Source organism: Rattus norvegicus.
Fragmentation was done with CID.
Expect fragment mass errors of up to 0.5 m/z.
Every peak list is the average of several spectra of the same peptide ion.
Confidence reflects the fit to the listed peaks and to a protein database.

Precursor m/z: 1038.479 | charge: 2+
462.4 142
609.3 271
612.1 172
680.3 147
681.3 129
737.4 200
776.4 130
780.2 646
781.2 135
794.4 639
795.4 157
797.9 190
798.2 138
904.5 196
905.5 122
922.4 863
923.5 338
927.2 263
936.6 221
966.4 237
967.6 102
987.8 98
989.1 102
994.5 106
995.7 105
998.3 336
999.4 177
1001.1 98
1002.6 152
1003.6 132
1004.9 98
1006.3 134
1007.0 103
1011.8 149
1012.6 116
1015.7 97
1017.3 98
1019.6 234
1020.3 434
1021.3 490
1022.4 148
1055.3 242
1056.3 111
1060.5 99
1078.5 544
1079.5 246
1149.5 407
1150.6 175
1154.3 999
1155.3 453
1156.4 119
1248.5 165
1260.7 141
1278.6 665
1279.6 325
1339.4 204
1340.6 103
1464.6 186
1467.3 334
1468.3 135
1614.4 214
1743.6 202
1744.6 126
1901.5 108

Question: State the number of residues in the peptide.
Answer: It contains 20 residues.

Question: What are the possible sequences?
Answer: Q[Gln->pyro-Glu]EELESVEAGVQGGAFEGTR (near certain)

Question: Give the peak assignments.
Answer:
y5	609.3
y6	680.3
y7	737.4
y8	794.4
y9	922.4
y10	1021.3
y11	1078.5
y12	1149.5
y13	1278.6
y15	1464.6
b5	612.1
b7	798.2
b8	927.2
b9	998.3
b10	1055.3
b11	1154.3
b13	1339.4
b15	1467.3
b16	1614.4
b17	1743.6
b7-H2O	780.2
y8 isotope	795.4
y9 isotope	923.5
b9 isotope	999.4
y10 isotope	1022.4
b10 isotope	1056.3
y11 isotope	1079.5
y12 isotope	1150.6
b11 isotope	1155.3
y13 isotope	1279.6
b13 isotope	1340.6
b15 isotope	1468.3
b17 isotope	1744.6

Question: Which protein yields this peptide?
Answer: EH domain-containing protein 2 (Ehd2, Q4V8H8), residues 399 to 418.